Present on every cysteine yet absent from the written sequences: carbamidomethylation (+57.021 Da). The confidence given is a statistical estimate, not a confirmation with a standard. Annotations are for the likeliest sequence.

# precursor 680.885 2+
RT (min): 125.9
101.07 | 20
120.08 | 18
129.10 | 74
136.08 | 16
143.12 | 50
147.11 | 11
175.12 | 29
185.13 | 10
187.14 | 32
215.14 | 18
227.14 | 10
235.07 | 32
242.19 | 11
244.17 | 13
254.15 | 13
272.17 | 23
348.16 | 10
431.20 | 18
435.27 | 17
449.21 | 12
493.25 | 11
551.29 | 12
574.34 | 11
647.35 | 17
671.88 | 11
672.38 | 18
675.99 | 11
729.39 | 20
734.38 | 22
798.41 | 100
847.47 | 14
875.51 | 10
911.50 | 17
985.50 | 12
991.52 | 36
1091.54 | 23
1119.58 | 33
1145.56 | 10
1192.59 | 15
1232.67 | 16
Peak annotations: 175.12 = y1 +R, 435.27 = y3 +FI, 647.35 = y5 +PD, 734.38 = y6 +S, 847.47 = y7 +L, 991.52 = y9 +GS, 1119.58 = y10 +Q, 1232.67 = y11 +L, 242.19 = b2 +KL, 551.29 = y10-H2O(2+), 671.88 = precursor-H2O(2+), 672.38 = precursor-NH3(2+), 101.07 = imm. Q, 120.08 = imm. F
Proposed peptide: KLQGSLSPDFIR
Probability: 0.99
Modified residues: none | Matched intensity: 32% | Backbone bonds with an ion: 8 of 11 | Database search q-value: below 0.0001 | Observed mass: 1359.755 Da | Order not shown by the fragments: G4-S5, P8-D9, F10-I11

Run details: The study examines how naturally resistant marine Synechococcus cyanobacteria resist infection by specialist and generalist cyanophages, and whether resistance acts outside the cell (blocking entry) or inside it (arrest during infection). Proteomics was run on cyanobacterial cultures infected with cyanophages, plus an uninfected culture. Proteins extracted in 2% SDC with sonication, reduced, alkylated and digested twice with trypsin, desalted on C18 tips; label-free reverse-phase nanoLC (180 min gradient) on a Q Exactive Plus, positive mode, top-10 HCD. Conditions of this sample: organism: Synechococcus; treatment: cyanophage infection. enzyme=trypsin. How were the ions fragmented? By HCD.